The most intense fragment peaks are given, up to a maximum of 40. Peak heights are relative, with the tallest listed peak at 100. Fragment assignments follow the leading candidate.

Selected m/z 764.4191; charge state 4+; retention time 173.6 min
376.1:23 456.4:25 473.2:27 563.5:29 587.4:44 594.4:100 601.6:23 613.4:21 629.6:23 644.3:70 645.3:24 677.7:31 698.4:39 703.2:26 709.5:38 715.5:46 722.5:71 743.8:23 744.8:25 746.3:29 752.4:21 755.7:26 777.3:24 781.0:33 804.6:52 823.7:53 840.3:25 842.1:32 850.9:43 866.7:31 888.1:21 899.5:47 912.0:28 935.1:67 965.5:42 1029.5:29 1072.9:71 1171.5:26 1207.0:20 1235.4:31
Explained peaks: y1 (376.1); y7^2 (456.4); y3 (587.4); y4 (644.3); y4 13C (645.3); y11^2 (698.4); y5 or b4 (715.5); b11^2 or y19^3 (781.0); y21^3 (850.9); b13^2 (912.0); b15^2 (1029.5); b16^2 (1072.9)
Putative peptide: [TMT6plex]-FQLPVFLDSHFVYSFSPVAGPNK[TMT6plex]
Confidence in the match: fairly high, 90%
Modifications: a TMT 6/10/11-plex tag on the N-terminus and a TMT 6/10/11-plex tag on K23; Error: +1.7 ppm; Explained intensity: 33%; Bonds covered: 8 of 22; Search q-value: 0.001; Organism: Homo sapiens; Observed mass: 3053.647 Da

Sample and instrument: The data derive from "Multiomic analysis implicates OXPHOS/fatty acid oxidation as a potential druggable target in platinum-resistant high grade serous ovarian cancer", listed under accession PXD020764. In terms of species, the sample is from Homo sapiens. The sample: material: cells; health: high grade serous ovarian cancer; extract: acetyl-lysine peptide enrichment (acetylome); multiplexed conditions: cell line pairs (platinum-sensitive and resistant), carboplatin 8 h, 24 h or vehicle, plus bridge channel. Digested with trypsin. Spectra were recorded on Orbitrap Fusion using CID fragmentation. The fragment scans are low resolution (about ±0.5 m/z).